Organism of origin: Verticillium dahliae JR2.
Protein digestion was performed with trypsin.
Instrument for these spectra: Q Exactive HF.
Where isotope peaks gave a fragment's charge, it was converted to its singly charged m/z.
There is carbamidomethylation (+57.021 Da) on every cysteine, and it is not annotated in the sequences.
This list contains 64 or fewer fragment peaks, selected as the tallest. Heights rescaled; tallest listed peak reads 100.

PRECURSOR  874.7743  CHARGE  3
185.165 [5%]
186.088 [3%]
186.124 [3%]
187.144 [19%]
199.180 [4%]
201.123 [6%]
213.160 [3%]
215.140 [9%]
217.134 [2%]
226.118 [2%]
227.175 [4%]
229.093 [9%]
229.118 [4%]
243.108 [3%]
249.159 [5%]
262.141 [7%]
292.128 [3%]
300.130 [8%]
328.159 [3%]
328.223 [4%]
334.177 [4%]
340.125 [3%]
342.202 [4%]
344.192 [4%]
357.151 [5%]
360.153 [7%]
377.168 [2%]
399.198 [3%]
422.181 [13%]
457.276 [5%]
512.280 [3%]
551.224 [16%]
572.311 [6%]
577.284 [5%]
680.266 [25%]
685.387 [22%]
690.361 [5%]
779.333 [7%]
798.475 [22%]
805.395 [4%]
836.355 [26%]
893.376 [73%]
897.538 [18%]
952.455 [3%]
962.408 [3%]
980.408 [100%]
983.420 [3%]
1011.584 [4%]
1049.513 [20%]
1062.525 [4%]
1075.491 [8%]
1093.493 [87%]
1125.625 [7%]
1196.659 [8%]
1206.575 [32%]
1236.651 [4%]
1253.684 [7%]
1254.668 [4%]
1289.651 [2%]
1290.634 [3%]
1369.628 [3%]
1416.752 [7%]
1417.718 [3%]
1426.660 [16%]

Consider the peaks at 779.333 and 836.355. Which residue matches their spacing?
That is a gap of 57.022, so it matches glycine (G) (residue mass 57.021).

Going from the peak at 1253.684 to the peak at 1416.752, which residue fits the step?
The observed gap, 163.068, agrees with the residue mass of tyrosine (Y), 163.063.

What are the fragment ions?
185.165 -> internal LV-CO, 186.088 -> internal NA, 186.124 -> internal GK, 199.180 -> internal IL-CO, 201.123 -> internal LS, 213.160 -> internal LV, 227.175 -> internal IL, 229.093 -> internal NN, 229.118 -> internal LD, 243.108 -> internal NAG, 292.128 -> internal AGY, 300.130 -> internal NNA, 328.159 -> internal VNN, 334.177 -> internal GYI, 342.202 -> internal LDI, 344.192 -> b4, 357.151 -> internal NNAG, 399.198 -> internal VNNA, 422.181 -> y3, 457.276 -> b5, 551.224 -> y4, 680.266 -> y5, 685.387 -> b7, 779.333 -> y6, 798.475 -> b8, 836.355 -> y7, 893.376 -> y8, 897.538 -> b9, 980.408 -> y9, 1011.584 -> b10, 1075.491 -> y10-H2O, 1093.493 -> y10, 1125.625 -> b11, 1196.659 -> b12, 1206.575 -> y11, 1236.651 -> b13-NH3, 1253.684 -> b13, 1369.628 -> y12, 1416.752 -> b14, 1426.660 -> y13

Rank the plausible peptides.
TGGKLDILVNNAGYILSGGVEECSR, probability 0.99

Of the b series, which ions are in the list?
b4, b5, b7, b8, b9, b10, b11, b12, b13 and b14.

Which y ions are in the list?
y3, y4, y5, y6, y7, y8, y9, y10, y11, y12 and y13.

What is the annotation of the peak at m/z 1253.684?
m/z: 1253.684 | Ion: b13 | Description: the first 13 residues (TGGKLDILVNNAG), charge 1+

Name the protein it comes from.
3-oxoacyl-[acyl-carrier-protein] reductase (BJF96_g8268, A0A2J8BUG1), residues 72 to 96.